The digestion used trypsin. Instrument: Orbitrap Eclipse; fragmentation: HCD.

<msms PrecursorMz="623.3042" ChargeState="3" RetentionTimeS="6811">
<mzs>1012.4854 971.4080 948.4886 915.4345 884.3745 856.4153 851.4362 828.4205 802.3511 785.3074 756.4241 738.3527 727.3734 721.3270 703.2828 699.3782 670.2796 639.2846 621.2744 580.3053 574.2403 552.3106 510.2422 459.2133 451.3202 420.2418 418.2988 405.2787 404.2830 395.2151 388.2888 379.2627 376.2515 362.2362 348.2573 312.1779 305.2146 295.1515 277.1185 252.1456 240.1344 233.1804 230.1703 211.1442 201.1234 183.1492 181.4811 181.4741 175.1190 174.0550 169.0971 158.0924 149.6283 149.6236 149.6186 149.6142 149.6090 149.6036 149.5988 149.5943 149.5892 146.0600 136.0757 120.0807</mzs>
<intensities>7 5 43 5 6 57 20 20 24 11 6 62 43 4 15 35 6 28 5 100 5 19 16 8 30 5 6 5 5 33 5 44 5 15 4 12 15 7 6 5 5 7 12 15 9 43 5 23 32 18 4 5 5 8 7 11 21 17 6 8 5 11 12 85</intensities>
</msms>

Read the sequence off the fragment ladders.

The precursor, m/z 623.3042 with charge state 3+, has neutral mass 1866.891 Da.

Reading from the C-terminal end, the y series starts at water plus a proton (19.018):
y1 175.1190: +156.1012 = R
y2 312.1779: +137.0589 = H
y3 459.2133: +147.0354 = M(+15.99)
y4 574.2403: +115.0270 = D
y5 703.2828: +129.0425 = E
y6 802.3511: +99.0683 = V
y7 915.4345: +113.0834 = L/I
y8 1012.4854: +97.0509 = P
Delta mass, final y ion to intact peptide (MH+): 855.41 = residues left unassigned

b ladder as read from the N-terminus, with a proton (1.007) as the base:
b1 362.2362: +361.2289 = G with the terminal +304.21
b? 580.3053: +218.0691 = tentatively A + M(+15.99), or M + S, order unknown
b? 727.3734: +147.0681 = F
b? 856.4153: +129.0419 = E

Result: [TMTpro]-G<218.0691>FEPLVEDM[Oxidation]HR, incomplete where a mass is shown. I and L are not distinguished.

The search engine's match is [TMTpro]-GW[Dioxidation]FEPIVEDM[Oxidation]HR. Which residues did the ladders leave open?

218.0691: W[Dioxidation], 218.069 by calculation
The peptide's calculated mass is 1866.890 Da.

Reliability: 90%
Fragment assignments: 120.0807 (imm. F); 158.0924 (y1-NH3); 175.1190 (y1); 183.1492 (int PI-CO); 211.1442 (int PI); 277.1185 (int FE); 295.1515 (y2-NH3); 305.2146 (intact tag); 312.1779 (y2); 362.2362 (b1); 395.2151 (y3-CH4SO); 459.2133 (y3); 510.2422 (y4-CH4SO); 552.3106 (a2); 574.2403 (y4); 580.3053 (b2); 639.2846 (y5-CH4SO); 699.3782 (a3); 703.2828 (y5); 727.3734 (b3); 738.3527 (y6-CH4SO); 802.3511 (y6); 828.4205 (a4); 851.4362 (y7-CH4SO); 856.4153 (b4); 915.4345 (y7); 948.4886 (y8-CH4SO); 1012.4854 (y8)